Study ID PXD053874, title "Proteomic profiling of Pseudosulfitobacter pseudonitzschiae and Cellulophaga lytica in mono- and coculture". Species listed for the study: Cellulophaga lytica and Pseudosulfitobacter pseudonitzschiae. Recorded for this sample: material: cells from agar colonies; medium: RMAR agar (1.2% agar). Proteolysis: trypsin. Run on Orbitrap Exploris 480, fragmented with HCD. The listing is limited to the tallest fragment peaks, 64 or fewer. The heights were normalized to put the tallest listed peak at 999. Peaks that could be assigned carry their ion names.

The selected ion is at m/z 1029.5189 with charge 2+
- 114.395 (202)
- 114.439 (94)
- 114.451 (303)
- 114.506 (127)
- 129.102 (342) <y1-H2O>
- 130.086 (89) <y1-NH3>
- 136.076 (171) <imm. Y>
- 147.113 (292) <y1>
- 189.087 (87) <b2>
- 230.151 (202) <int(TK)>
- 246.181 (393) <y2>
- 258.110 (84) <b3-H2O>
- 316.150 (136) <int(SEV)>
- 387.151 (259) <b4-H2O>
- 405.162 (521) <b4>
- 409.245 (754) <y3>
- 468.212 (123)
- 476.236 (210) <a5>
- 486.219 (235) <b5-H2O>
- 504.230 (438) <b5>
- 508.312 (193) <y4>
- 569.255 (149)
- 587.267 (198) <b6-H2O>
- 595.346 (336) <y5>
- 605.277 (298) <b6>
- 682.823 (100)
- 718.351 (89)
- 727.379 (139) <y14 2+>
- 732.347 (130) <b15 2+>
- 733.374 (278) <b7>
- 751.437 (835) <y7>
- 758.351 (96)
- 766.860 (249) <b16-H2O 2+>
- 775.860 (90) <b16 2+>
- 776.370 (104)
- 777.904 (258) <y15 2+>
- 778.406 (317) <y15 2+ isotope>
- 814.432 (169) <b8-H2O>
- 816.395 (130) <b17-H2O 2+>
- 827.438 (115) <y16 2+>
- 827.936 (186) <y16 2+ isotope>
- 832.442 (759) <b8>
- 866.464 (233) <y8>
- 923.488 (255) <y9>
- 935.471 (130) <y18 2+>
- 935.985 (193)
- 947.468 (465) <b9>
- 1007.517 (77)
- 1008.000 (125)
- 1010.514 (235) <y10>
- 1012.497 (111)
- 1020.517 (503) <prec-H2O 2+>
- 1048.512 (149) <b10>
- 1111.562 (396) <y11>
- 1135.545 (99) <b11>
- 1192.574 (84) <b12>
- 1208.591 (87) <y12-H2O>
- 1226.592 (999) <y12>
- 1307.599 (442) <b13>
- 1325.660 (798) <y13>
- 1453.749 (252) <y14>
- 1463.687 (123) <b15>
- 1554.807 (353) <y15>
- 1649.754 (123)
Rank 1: TSSEVTKVDTSGN[Deamidated]GVSVYVK, confident, 99%
Error: +3.3 ppm
Bonds covered: 16 of 19
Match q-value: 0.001
Protein's organism: Cellulophaga lytica
Precursor neutral mass: 2057.023 Da